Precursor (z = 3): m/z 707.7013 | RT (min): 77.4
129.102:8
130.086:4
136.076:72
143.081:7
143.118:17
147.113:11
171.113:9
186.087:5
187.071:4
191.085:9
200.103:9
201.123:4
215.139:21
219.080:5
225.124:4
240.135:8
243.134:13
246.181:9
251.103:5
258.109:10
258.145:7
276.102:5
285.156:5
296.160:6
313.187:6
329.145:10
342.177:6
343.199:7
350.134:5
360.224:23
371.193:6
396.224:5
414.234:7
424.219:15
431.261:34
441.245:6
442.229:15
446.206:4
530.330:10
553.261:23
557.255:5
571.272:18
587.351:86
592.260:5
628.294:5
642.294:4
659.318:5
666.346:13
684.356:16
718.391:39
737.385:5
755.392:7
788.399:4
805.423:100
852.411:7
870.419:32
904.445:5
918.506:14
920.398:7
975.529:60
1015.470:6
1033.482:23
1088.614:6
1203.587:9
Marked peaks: 147.113: y1; 246.181: y2; 360.224: y3; 431.261: y4; 530.330: y5; 587.351: y6; 718.391: y7; 805.423: y8; 918.506: y9; 975.529: y10; 1088.614: y11; 243.134: b2; 442.229: b4; 571.272: b5; 684.356: b6; 755.392: b7; 870.419: b8; 1033.482: b9; 1203.587: b11; 129.102: y1-H2O; 130.086: y1-NH3; 343.199: y3-NH3; 414.234: y4-NH3; 788.399: y8-NH3; 225.124: b2-H2O; 296.160: b3-H2O; 424.219: b4-H2O; 553.261: b5-H2O; 666.346: b6-H2O; 737.385: b7-H2O; 852.411: b8-H2O; 1015.470: b9-H2O; 215.139: a2; 143.118: internal-LG-CO; 171.113: internal-LG; 186.087: internal-AN; 187.071: internal-AD; 191.085: internal-SM-CO; 200.103: internal-AQ; 201.123: internal-IS; 219.080: internal-SM; 240.135: internal-GIS-H2O; 258.109: internal-QE; 258.145: internal-GIS; 276.102: internal-SMG; 285.156: internal-VAN; 313.187: internal-LAQ; 329.145: internal-AQE; 342.177: internal-GVAN; 350.134: internal-ADY; 371.193: internal-QEI; 136.076: imm Y
First choice: ELAQEIADYLGISMGVANVK
Estimated confidence: 0.99
Other contenders: nothing close
Formula: C93H153N23O31S
Calculated monoisotopic mass: 2120.0824 Da
Matched intensity: 93%
Bond coverage: 17 of 19
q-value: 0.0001
Protein: Ribose-phosphate pyrophosphokinase (prs, A0A857DGK9)
Position in protein: 16-35
Measured neutral mass: 2120.082 Da

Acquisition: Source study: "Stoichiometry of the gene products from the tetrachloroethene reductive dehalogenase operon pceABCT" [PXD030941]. Organism: Dehalobacter restrictus. The protease used was trypsin. The measurements used Orbitrap Exploris 480 as the mass spectrometer and HCD for fragmentation.